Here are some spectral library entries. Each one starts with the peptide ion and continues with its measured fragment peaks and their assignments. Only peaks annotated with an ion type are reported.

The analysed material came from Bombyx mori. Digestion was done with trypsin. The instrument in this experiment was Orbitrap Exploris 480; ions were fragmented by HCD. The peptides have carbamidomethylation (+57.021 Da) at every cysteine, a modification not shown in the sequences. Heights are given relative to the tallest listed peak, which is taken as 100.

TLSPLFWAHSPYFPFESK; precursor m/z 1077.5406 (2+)
159.092 56 immonium W
183.150 31 internal PL-28
187.145 45 a2
201.123 26 internal LS
211.145 32 internal PL
215.139 46 b2
234.146 47 y2
245.130 23 internal FP
607.311 100 y5
754.382 31 y6
926.956 20 y15(2+)
1014.496 60 y8
1068.524 21 parent-18(2+)
1101.535 45 y9
1140.577 33 b10
1238.584 44 y10
1309.627 32 y11
1495.712 27 y12
1547.769 26 b13
Confidence: very strong, 99%

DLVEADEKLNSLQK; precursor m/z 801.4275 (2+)
201.124 75 a2
214.156 34 internal LQ-28
229.119 100 b2
242.150 12 internal LQ
257.161 9 y2-18
258.145 15 y2-17
275.172 11 y2
328.188 24 b3
457.231 9 b4
573.316 9 y10(2+)
589.333 12 y5
637.835 11 y11(2+)
687.369 17 y12(2+)
702.417 14 y6
830.512 11 y7
959.556 14 y8
1074.583 23 y9
1145.619 32 y10
1274.662 38 y11
1373.735 10 y12
Confidence: very strong, 99%

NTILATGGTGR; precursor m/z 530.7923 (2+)
158.093 7 y1-17
175.120 36 y1
187.145 11 internal TI-28
188.103 26 a2
198.088 32 b2-18
215.141 9 internal TI
216.098 46 b2
232.141 7 y2
311.173 23 b3-18
329.183 21 b3
447.233 21 y5
548.280 38 y6
619.317 75 y7
714.397 7 y8-18
732.401 100 y8
845.487 35 y9
Confidence: very strong, 99%